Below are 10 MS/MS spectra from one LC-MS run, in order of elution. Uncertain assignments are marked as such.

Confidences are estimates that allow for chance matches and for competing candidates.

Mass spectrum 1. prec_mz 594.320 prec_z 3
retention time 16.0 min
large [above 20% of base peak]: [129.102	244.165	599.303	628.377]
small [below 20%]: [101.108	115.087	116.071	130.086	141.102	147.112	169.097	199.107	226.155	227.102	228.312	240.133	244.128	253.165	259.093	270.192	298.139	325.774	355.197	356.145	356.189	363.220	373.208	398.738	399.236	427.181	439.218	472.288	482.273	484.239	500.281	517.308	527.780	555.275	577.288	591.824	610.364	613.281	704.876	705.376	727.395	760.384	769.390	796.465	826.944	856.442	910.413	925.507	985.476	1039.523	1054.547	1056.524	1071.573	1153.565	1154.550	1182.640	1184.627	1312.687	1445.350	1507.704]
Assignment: KPEEVPSQ(deam)KEERVPK - 80%
Explained peaks: y1 +K 147.112; y2 +P 244.165; y5 +ERV 628.377; b2 +KP 226.155; b3 +E 355.197; b4 +E 484.239; b10 1153.565; b10^2 577.288; b13^2 +ERV 769.390; y1-H2O 129.102; y1-NH3 130.086; y5-H2O 610.364; y12-H2O^2 704.876; b3-H2O^2 169.097; b13-H2O^2 760.384; a1 101.108; internal PE-CO 199.107; internal PE 227.102; internal EE 259.093; internal PEE 356.145; internal ERVP 482.273; y12-H2O^2 iso1 705.376

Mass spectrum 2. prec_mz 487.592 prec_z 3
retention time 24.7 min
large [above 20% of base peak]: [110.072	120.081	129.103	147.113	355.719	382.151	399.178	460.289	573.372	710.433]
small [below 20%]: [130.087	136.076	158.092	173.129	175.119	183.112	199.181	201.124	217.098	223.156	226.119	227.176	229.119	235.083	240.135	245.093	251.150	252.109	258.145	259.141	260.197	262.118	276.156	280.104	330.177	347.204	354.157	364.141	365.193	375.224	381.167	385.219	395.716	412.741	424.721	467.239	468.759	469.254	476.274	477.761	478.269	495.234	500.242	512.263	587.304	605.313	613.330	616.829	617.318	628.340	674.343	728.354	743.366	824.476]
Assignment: LDLRDDKN(deam)TIEK - 95%
Modifications: deamidation on N8 | Calculated mass: 1459.7518 Da | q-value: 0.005 | Residues the ladder does not order: L3-D5, N8-I10
Explained peaks: y1 +K 147.113; y2 +E 276.156; y5 +N(deam)TI 605.313; y7^2 +DK 424.721; y10^2 +LRD 616.829; y11^2 +D 674.343; b2 +LD 229.119; b5 +LRD 613.330; b6 +D 728.354; y1-H2O 129.103; y1-NH3 130.087; y2-H2O 258.145; y5-H2O 587.304; a2 201.124

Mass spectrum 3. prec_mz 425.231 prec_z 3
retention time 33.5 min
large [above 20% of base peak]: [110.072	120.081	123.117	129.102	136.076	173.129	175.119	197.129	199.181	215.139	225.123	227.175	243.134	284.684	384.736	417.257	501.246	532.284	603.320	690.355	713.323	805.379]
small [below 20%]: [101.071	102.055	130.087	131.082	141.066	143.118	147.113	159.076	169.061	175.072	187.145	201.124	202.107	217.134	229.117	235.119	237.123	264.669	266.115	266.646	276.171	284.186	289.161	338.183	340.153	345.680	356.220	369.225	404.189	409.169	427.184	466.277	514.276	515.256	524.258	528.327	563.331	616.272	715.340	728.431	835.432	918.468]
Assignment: unassigned

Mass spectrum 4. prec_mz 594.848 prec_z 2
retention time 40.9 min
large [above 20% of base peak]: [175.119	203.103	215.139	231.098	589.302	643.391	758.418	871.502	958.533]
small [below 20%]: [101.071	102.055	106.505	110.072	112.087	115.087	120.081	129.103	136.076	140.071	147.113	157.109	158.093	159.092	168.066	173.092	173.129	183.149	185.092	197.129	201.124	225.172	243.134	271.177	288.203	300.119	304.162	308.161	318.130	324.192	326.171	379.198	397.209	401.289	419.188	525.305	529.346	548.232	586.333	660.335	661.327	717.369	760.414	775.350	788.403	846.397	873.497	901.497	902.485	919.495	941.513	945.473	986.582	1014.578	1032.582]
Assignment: RLFQ(deam)GNALLR - 95%
Modifications: deamidation on Q4 | Calculated mass: 1187.6775 Da | Residues the ladder does not order: F3-Q4, G5-N6
Explained peaks: y1 +R 175.119; y2 +L 288.203; y3 +L 401.289; y6 +GNA 643.391; y8 +FQ(deam) 919.495; y9 +L 1032.582; b6 717.369; b7 +A 788.403; b8 +L 901.497; b9 +L 1014.578; y1-H2O 157.109; y1-NH3 158.093; y2-NH3 271.177; y8-NH3 902.485; a7 760.414; a8 873.497; a9 986.582; parent-NH3^2 586.333; imm R-NH3 112.087; imm F 120.081

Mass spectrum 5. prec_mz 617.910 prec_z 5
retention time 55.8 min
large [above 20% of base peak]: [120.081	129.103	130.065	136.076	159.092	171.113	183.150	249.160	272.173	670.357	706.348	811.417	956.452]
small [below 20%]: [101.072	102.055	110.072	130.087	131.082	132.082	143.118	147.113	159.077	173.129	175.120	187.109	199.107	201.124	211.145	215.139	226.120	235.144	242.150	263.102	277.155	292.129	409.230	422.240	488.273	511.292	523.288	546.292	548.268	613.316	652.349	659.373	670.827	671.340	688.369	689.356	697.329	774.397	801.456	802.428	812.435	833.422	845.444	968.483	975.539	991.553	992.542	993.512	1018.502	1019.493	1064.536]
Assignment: TPPAGVFYQGWSATPIAN(deam)GSLGHDIHHPR isolated at M+1 - 90%
Modifications: deamidation on N18 | Calculated mass: 3083.5002 Da | Residues the ladder does not order: T1-P2, P3-V6, Q9-G10, W11-T14, P15-I16, G19-L21, G22-H23
Explained peaks: y1 +R 175.120; y2 +P 272.173; y3 +H 409.230; y4 +H 546.292; y5 +I 659.373; y6 +D 774.397; y8 +GH 968.483; y11^2 +GSL 613.316; y12^2 +N(deam) 670.827; y13^2 +A 706.348; y15^2 +PI 811.417; b2 +TP 199.107; b6 523.288; b7 +F 670.357; b8 +Y 833.422; b10 +QG 1018.502; y9-NH3 1064.536; b7-H2O 652.349; a2 171.113; internal SA-CO 131.082; internal SA 159.077; internal SL-CO 173.129; internal PI-CO 183.150; internal SL 201.124; internal PI 211.145; internal PAG 226.120; internal YQ 292.129; internal PPAGV 422.240; imm Q 101.072; imm H 110.072; imm F 120.081; imm Y 136.076; imm W 159.092

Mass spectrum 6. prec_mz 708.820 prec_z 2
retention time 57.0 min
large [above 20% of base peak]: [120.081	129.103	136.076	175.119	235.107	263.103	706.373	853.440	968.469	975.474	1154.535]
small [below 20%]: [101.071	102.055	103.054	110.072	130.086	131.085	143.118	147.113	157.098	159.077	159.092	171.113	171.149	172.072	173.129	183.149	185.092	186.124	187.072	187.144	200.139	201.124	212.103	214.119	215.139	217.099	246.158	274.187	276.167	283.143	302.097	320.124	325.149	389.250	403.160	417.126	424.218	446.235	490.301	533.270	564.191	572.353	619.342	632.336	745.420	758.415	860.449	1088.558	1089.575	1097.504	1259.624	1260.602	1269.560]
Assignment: FEGDDFSETLTR - 99%
Modifications: none | Calculated mass: 1415.6205 Da | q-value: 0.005 | Residues the ladder does not order: E2-D4
Explained peaks: y1 +R 175.119; y2 +T 276.167; y3 +L 389.250; y4 +T 490.301; y5 +E 619.342; y6 +S 706.373; y7 +F 853.440; y8 +D 968.469; y11 +EGD 1269.560; b5 564.191; internal EGD 302.097; internal EGDD 417.126; imm E 102.055; imm F 120.081

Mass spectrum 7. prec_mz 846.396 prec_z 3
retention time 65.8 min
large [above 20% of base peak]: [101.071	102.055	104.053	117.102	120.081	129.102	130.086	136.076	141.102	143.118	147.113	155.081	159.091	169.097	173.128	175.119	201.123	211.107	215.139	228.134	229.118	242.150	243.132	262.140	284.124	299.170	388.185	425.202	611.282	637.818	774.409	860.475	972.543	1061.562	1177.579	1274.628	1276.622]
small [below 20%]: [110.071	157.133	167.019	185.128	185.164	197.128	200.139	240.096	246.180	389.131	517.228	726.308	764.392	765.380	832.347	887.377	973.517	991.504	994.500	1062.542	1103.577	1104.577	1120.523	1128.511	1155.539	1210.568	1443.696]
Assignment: VQALEEANN(deam)DLEN(deam)KIQDWYDK - 25%; or VQALEEAN(deam)NDLEN(deam)KIQDWYDK - 25%; or VQALEEANN(deam)DLENKIQ(deam)DWYDK - 15%; or VQALEEAN(deam)NDLENKIQ(deam)DWYDK - 15%
Explained peaks under the best match: y1 +K 147.113; y2 +D 262.140; y3 +Y 425.202; y4 +W 611.282; y5 +D 726.308; y9 1210.568; b2 +VQ 228.134; b3 +A 299.170; y1-H2O 129.102; y1-NH3 130.086; b2-NH3 211.107; a2 200.139; imm Q 101.071; imm E 102.055; imm Y 136.076; imm W 159.091

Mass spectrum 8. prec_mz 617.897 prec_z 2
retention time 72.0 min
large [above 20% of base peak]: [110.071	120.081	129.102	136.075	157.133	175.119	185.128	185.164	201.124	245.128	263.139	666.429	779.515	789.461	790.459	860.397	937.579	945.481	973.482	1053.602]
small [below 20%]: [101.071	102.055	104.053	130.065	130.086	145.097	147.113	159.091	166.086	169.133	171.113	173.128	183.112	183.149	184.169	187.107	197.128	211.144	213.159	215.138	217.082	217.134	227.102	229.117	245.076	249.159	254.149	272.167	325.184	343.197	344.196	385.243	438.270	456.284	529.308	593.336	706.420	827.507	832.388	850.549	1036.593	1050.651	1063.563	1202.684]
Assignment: LGITALHIKLR - 90%
Modifications: none | Calculated mass: 1233.7921 Da | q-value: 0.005 | Residues the ladder does not order: L1-G2, I3-T4, I8-L10
Explained peaks: y1 +R 175.119; y5 666.429; y6 +L 779.515; y7 +A 850.549; b2 +LG 171.113; b4 +IT 385.243; b5 +A 456.284; b7 +LH 706.420; b5-H2O 438.270; imm H 110.071

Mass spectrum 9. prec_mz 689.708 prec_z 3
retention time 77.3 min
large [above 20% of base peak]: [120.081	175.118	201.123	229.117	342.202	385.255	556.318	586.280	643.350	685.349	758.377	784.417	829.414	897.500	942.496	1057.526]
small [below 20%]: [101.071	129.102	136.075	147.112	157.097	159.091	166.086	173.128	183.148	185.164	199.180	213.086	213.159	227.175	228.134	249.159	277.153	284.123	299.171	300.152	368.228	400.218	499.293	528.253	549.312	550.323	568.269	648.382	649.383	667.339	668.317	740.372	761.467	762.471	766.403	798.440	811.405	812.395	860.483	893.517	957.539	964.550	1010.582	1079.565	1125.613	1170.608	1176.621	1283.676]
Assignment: VDEKVNKDELLPSPQSLR - 75%
Explained peaks: y1 +R 175.118; y7 784.417; y8 +L 897.500; y9 +L 1010.582; y14^2 798.440; b6 685.349; b9 +KDE 1057.526; b10 +L 1170.608; b11 +L 1283.676; b5-H2O^2 277.153; b6-H2O 667.339; b6-NH3 668.317; imm Q 101.071

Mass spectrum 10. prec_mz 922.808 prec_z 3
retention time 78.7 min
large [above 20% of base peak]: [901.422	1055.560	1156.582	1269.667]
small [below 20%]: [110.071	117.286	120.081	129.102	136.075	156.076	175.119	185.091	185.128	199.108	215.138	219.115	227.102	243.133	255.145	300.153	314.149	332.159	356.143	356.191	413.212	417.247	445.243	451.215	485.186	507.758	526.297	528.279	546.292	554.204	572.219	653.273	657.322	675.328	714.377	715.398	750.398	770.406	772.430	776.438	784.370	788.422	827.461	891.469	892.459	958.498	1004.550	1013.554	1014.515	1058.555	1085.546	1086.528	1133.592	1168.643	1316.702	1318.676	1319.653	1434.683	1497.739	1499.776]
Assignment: Q(deam)RELVFSPPEEEIRELYFSQLR - 35%
Explained peaks: y1 +R 175.119; b4 528.279; b8 958.498; b9 +P 1055.560; b11^2 +EE 657.322; internal FSP-H2O 314.149; internal FSP 332.159; internal PEE 356.143; internal PEEE 485.186; imm F 120.081; imm Y 136.075

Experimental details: Recorded for this sample: organism: Halichondria panicea; material: dissociated sponge cells. Proteolysis was carried out with trypsin. Mass spectrometer Q Exactive Plus, fragmentation HCD.